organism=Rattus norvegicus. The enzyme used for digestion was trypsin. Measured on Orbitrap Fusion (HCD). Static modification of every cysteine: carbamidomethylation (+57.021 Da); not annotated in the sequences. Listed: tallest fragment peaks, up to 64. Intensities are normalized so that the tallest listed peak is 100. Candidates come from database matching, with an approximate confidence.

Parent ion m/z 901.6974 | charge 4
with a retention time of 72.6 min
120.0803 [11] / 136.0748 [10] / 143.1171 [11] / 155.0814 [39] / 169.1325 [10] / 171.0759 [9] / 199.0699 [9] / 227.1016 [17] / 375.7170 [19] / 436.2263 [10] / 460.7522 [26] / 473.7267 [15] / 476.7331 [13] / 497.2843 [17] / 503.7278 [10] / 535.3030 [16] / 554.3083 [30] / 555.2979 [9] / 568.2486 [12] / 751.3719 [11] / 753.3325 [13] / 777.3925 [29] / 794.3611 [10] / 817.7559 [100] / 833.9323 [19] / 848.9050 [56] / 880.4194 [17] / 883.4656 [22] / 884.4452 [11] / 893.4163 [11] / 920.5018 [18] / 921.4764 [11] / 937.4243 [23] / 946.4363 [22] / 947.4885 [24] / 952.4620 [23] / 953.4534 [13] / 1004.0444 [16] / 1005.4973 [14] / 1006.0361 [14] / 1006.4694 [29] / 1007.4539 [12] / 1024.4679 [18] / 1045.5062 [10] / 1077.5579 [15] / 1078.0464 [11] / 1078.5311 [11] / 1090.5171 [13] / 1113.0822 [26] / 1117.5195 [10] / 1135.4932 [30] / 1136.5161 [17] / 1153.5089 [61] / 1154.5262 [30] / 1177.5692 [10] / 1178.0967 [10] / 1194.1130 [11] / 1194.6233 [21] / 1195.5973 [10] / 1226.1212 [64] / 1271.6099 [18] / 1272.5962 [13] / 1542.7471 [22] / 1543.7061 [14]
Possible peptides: {"AQVHVSEEGSEPEAM(ox)LQVLGPKPDLPQGTEDTAK": "90%"}
PTMs: oxidation on M15; Elemental formula: C153H247N41O57S; Calculated mass: 3602.7410 Da; Precursor mass error: +5.4 ppm; Matched intensity: 54%; Protein match: Gelsolin (Gsn, Q68FP1); Position in protein: 254-287; Species: Rattus norvegicus; Neutral mass: 3602.760 Da; Order not shown by the fragments: A1-H4, S6-E7, P12-E13, G20-K22, P23-L25, P26-K34
Labelled peaks: internal GP = 155.0814, internal EP = 227.1016, b4 = 436.2263, y9++ = 473.7267, b10-H2O++ = 503.7278, b5 = 535.3030, b11-H2O++ = 568.2486, b7 = 751.3719, y15++ = 777.3925, y23+++ = 817.7559, y16++ = 833.9323, b8 = 880.4194, y17++ = 883.4656, b9 = 937.4243, y9 = 946.4363, y18++ = 947.4885, y19++ = 1004.0444, b10-H2O = 1006.4694, b10-NH3 = 1007.4539, b10 = 1024.4679, b20-H2O++ = 1045.5062, y20++ = 1077.5579, y21++ = 1113.0822, b11-H2O = 1135.4932, b11 = 1153.5089, y23++ = 1226.1212, y12 = 1271.6099